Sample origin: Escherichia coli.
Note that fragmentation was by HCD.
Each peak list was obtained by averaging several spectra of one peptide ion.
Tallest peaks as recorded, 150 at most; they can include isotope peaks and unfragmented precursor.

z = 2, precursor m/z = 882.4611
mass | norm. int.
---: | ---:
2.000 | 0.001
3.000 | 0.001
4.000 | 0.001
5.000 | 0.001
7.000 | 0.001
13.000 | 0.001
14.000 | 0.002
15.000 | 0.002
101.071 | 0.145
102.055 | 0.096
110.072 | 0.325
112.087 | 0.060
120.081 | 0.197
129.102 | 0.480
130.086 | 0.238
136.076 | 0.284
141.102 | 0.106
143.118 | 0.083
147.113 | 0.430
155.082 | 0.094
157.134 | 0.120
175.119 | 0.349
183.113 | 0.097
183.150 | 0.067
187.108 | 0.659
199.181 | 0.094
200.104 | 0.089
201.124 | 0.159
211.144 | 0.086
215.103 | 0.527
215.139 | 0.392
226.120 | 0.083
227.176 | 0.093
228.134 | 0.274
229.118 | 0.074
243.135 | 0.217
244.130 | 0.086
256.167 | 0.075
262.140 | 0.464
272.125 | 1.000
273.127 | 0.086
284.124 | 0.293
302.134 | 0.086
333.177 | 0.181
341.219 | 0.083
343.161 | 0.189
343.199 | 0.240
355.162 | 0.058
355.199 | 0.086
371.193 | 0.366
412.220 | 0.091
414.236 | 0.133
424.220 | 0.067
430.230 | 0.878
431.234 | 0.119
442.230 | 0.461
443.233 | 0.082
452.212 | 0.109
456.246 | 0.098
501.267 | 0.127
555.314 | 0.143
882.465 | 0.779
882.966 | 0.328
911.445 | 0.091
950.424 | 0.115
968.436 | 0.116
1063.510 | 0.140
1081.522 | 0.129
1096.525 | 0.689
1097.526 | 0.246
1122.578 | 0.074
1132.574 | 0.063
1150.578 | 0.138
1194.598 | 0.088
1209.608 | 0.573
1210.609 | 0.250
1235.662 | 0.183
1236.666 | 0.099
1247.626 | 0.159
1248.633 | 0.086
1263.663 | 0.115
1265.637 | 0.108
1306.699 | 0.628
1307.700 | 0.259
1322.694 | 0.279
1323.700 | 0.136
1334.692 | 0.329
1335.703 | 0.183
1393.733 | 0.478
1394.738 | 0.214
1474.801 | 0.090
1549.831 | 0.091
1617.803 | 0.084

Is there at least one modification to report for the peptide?
Yes, namely a sodium ion in place of a proton on D17.

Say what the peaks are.
y1 +K	147.113
y2 +D[Cation:Na]	284.124
y3 +A	355.162
y4 +P	452.212
y9	911.445
y11 +GQ	1096.525
y12 +I	1209.608
y13 +I	1322.694
y14 +A	1393.733
y16 +GV	1549.831
b2 +DV	215.103
b3 +G	272.125
b4 +V	371.193
b5 +A	442.230
b6 +I	555.314
b17	1617.803
y1-H2O	129.102
y1-NH3	130.086
y15-H2O	1474.801
b5-H2O	424.220
a2	187.108
a3	244.130
a4	343.199
a5	414.236
parent^2	882.465
int. SL-H2O	183.113
int. II-CO	199.181
int. SL	201.124
int. II	227.176
int. GVA	228.134
int. VGV	256.167
int. GVAI	341.219
imm. Q	101.071
b3 iso1	273.127
b5 iso1	443.233
parent^2 iso1	882.966
y11 iso1	1097.526
y12 iso1	1210.609
y13 iso1	1323.700
y14 iso1	1394.738

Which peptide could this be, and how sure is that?
DVGVAIIGQTSSLAPADK plus a sodium ion in place of a proton (+21.982 Da), site not determined - high